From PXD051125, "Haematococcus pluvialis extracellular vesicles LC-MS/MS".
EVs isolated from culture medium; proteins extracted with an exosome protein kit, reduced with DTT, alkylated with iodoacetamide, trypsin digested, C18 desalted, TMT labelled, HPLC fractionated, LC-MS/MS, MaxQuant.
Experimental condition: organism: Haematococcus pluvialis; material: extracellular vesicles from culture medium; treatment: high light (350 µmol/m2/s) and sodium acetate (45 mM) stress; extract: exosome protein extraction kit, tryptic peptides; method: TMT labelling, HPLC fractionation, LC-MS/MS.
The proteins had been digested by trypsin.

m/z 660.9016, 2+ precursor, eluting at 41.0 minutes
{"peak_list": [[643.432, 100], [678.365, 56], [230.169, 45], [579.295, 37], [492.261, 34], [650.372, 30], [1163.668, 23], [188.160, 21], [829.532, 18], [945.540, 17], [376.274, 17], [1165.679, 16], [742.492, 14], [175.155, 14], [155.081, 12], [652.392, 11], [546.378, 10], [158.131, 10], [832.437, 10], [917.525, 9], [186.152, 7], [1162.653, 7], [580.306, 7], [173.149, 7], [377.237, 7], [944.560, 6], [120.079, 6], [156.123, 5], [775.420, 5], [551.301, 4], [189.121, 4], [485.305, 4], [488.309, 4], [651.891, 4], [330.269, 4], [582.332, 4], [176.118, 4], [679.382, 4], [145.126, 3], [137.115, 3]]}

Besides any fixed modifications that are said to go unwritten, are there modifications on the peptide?
Yes, this peptide has a TMT 6/10/11-plex tag on the N-terminus and a TMT 6/10/11-plex tag on K8.

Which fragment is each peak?
  376.274 y1 +K[TMT6plex]
  546.378 y3 +GL
  643.432 y4 +P
  742.492 y5 +V
  829.532 y6 +S
  944.560 y7 +D
  377.237 b1 +[TMT6plex]-F
  492.261 b2 +D
  579.295 b3 +S
  678.365 b4 +V
  775.420 b5 +P
  832.437 b6 +G
  551.301 a3
  650.372 a4
  651.891 prec-H2O^2+
  652.392 prec-NH3^2+
  155.081 internal-PG
  120.079 immonium F
  230.169 whole tag

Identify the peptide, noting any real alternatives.
[TMT6plex]-FDSVPGLK[TMT6plex] [99%]

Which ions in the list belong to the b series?
b1, b2, b3, b4, b5 and b6.

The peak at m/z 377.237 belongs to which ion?
Peak m/z 377.237 -> b1: the first residue (F), charge 1+.